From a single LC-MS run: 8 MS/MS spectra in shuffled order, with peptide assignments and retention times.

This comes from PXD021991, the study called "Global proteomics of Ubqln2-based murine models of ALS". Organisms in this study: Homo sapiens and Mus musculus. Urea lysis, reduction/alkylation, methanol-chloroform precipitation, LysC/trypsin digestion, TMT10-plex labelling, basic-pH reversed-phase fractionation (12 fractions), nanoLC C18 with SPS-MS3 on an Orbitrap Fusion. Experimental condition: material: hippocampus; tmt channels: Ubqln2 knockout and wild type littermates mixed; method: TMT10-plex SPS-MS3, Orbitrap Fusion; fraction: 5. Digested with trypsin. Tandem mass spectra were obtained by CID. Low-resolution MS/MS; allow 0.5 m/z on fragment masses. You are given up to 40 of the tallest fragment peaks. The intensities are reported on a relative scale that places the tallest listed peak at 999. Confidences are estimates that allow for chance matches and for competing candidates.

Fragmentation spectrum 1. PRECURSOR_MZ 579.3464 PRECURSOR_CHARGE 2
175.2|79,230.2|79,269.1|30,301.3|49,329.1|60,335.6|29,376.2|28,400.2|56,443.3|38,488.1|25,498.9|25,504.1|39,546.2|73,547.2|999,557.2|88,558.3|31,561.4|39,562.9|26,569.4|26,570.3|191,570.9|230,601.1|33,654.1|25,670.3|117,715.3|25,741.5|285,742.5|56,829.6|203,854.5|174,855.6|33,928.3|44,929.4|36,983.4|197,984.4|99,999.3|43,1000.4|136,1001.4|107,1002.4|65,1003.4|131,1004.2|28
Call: [TMT6plex]-VNNLALER
Confidence: very high, 99%
Explained peaks: 175.2 y_1; 329.1 b_1; 400.2 y_3-17; 443.3 b_2; 488.1 y_4; 557.2 b_3; 558.3 b_3 iso1; 570.3 parent-18(2+); 670.3 b_4; 715.3 y_6; 741.5 b_5; 742.5 b_5 iso1; 829.6 y_7; 854.5 b_6; 855.6 b_6 iso1; 983.4 b_7; 984.4 b_7 iso1
Elution time: 59.4 minutes

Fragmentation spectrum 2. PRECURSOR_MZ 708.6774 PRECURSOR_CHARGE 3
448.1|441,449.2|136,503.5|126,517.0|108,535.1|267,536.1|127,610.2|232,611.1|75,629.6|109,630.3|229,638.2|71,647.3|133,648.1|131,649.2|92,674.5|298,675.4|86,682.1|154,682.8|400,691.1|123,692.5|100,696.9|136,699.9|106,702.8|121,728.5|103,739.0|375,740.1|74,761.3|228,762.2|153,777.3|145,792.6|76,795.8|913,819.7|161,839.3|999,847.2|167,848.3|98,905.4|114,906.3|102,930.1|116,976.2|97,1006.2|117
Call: [TMT6plex]-LEC[Carbamidomethyl]EDELTGAEISC[Carbamidomethyl]LR
Confidence: very high, 99%
Explained peaks: 448.1 y_3; 449.2 y_3 iso1; 535.1 y_4; 536.1 y_4 iso1; 610.2 b_8(2+); 674.5 b_10(2+); 682.8 y_12(2+); 702.8 parent-18(3+); 739.0 b_11(2+); 761.3 b_4; 777.3 y_6; 795.8 b_12(2+); 839.3 b_13(2+); 905.4 y_8
Elution time: 119.7 minutes

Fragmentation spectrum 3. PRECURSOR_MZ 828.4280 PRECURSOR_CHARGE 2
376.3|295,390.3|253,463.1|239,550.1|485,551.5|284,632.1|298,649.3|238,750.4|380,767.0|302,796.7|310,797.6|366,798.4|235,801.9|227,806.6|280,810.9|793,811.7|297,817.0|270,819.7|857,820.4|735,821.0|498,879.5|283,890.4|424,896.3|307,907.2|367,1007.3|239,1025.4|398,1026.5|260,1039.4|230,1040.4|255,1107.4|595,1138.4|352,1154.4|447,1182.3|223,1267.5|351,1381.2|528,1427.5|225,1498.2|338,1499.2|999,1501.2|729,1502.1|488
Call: [TMT6plex]-C[Carbamidomethyl]LNC[Carbamidomethyl]ETVSSK[TMT6plex]
Confidence: very high, 99%
Explained peaks: 376.3 y_1; 390.3 b_1; 463.1 y_2; 550.1 y_3; 649.3 y_4; 750.4 y_5; 819.7 parent-18(2+); 820.4 parent-17(2+); 879.5 y_6; 1007.3 b_6; 1039.4 y_7
Elution time: 52.8 minutes

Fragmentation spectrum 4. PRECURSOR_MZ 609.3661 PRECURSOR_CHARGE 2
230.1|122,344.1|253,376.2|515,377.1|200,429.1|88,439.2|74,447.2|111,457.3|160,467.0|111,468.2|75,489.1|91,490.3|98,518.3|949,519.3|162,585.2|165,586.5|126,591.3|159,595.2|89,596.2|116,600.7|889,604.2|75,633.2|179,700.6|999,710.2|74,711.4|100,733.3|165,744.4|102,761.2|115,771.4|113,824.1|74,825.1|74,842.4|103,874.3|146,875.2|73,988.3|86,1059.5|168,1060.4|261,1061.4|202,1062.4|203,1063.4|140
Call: [TMT6plex]-NLQDAAK[TMT6plex]
Confidence: very high, 99%
Explained peaks: 344.1 b_1; 376.2 y_1; 439.2 b_2-18; 447.2 y_2; 457.3 b_2; 518.3 y_3; 519.3 y_3 iso1; 585.2 b_3; 600.7 parent-18(2+); 633.2 y_4; 744.4 y_5-17; 761.2 y_5; 771.4 b_5; 842.4 b_6
Elution time: 36.6 minutes

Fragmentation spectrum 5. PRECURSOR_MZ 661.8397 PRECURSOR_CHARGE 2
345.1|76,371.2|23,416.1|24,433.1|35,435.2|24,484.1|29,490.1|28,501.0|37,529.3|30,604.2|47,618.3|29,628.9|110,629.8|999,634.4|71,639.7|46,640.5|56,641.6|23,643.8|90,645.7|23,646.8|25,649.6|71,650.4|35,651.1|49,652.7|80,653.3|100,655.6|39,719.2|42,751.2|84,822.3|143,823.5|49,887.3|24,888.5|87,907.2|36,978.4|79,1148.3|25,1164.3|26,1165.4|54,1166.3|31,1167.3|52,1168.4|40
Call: [TMT6plex]-DAGMFAPTQR
Confidence: very high, 99%
Explained peaks: 345.1 b_1; 416.1 b_2; 484.1 y_4-17; 501.0 y_4; 604.2 b_4; 652.7 parent-18(2+); 719.2 y_6; 751.2 b_5; 822.3 b_6; 907.2 y_8; 978.4 y_9; 1148.3 b_9
Elution time: 54.7 minutes

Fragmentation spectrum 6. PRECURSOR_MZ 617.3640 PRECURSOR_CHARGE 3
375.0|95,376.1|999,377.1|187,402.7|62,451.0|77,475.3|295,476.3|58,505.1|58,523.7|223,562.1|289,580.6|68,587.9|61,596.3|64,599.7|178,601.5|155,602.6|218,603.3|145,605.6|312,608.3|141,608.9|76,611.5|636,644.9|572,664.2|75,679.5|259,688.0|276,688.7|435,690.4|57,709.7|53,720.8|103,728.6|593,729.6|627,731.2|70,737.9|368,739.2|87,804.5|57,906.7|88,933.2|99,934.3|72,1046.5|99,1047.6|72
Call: [TMT6plex]-QFLLSDINQSVK[TMT6plex]
Confidence: very high, 99%
Explained peaks: 376.1 y_1; 377.1 y_1 iso1; 402.7 y_5(2+); 475.3 y_2; 476.3 y_2 iso1; 505.1 b_2; 523.7 b_7(2+); 562.1 y_3; 580.6 b_8(2+); 611.5 parent-18(3+); 644.9 b_9(2+); 679.5 b_10-18(2+); 688.7 b_10(2+); 690.4 y_4; 728.6 b_11-18(2+); 731.2 b_4; 737.9 b_11(2+); 804.5 y_5; 933.2 b_6; 934.3 b_6 iso1; 1046.5 b_7; 1047.6 b_7 iso1
Elution time: 140.7 minutes

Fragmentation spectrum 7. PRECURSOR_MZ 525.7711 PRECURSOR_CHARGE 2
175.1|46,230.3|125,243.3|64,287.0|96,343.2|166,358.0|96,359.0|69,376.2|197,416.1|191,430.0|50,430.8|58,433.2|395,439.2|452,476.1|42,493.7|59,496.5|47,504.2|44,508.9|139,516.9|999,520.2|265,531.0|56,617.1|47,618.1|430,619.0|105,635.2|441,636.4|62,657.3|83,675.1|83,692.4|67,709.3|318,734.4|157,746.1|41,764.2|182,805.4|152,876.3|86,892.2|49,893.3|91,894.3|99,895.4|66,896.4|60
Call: [Acetyl]-MIEDSGK[TMT6plex]
Confidence: very high, 99%
Explained peaks: 287.0 b_2; 376.2 y_1; 416.1 b_3; 433.2 y_2; 439.2 y_6(2+); 516.9 parent-18(2+); 520.2 y_3; 531.0 b_4; 618.1 b_5; 619.0 b_5 iso1; 635.2 y_4; 636.4 y_4 iso1; 675.1 b_6; 764.2 y_5
Elution time: 48.0 minutes

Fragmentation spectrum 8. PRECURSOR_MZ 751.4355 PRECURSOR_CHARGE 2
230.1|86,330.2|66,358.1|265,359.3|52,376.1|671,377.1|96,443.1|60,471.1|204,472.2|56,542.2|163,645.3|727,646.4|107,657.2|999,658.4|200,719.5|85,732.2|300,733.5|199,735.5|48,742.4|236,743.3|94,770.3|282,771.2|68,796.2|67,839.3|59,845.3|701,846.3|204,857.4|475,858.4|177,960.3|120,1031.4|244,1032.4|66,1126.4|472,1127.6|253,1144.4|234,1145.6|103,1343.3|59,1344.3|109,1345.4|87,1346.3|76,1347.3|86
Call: [TMT6plex]-QIADLSPGDK[TMT6plex]
Confidence: very high, 99%
Explained peaks: 330.2 a_1; 358.1 b_1; 359.3 b_1 iso1; 376.1 y_1; 377.1 y_1 iso1; 443.1 a_2; 471.1 b_2; 472.2 b_2 iso1; 542.2 b_3; 645.3 y_4; 646.4 y_4 iso1; 657.2 b_4; 658.4 b_4 iso1; 732.2 y_5; 742.4 parent-18(2+); 770.3 b_5; 771.2 b_5 iso1; 839.3 b_6-18; 845.3 y_6; 846.3 y_6 iso1; 857.4 b_6; 858.4 b_6 iso1; 960.3 y_7; 1031.4 y_8; 1032.4 y_8 iso1; 1126.4 b_9; 1144.4 y_9; 1145.6 y_9 iso1
Elution time: 79.4 minutes